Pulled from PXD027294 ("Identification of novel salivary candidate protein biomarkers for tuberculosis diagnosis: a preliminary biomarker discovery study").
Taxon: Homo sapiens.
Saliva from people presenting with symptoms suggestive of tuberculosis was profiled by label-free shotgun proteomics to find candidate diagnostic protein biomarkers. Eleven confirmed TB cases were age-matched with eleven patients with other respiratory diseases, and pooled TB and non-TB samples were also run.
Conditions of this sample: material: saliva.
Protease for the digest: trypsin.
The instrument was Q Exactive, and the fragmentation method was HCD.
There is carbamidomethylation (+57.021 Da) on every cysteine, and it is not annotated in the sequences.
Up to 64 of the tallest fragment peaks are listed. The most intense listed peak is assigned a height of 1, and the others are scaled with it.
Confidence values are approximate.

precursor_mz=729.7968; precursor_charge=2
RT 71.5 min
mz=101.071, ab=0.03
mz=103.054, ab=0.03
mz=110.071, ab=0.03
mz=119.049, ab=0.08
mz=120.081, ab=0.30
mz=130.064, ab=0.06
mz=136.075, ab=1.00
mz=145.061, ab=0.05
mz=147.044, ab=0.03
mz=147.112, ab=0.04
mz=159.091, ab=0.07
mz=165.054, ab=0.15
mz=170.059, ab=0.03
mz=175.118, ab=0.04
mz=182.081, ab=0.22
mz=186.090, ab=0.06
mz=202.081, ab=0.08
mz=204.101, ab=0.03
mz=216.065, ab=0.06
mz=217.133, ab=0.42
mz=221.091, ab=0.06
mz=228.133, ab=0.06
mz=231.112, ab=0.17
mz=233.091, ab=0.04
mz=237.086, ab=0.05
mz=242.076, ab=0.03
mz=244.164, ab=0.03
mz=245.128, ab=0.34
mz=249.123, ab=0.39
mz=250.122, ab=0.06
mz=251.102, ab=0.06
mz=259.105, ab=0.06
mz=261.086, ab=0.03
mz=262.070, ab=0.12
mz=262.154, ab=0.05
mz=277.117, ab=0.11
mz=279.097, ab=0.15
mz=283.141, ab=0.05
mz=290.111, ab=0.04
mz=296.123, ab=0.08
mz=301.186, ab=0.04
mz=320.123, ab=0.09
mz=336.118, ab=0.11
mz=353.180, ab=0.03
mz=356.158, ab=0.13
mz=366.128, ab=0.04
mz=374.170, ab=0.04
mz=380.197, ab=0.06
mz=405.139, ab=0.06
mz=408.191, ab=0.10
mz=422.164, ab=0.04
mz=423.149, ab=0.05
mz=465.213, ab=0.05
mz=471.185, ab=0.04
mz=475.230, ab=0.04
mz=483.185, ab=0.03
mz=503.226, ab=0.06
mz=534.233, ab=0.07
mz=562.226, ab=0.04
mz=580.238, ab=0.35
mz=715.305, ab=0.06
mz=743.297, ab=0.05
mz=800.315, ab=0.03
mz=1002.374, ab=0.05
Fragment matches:
  136.075 imm(Y)
  217.133 int(FP-CO)
  249.123 a2
  580.238 int(PFYGD)
  245.128 int(FP)
  120.081 imm(F)
  182.081 y1
  279.097 y2-NH3
  356.158 b3-H2O
  277.117 b2
  336.118 int(YGD)
  408.191 int(PFY)
  296.123 y2
  202.081 int(SN)
  221.091 int(YG)
  259.105 b2-H2O
  503.226 b4-H2O
  465.213 int(PFYG)
  145.061 int(GS)
  423.149 y4-NH3
  422.164 y4-H2O
  374.170 b3
  366.128 y3-NH3
  483.185 int(FYGD)
Best hit: EFPFYGDYGSNY, medium
Measured neutral mass: 1457.579 Da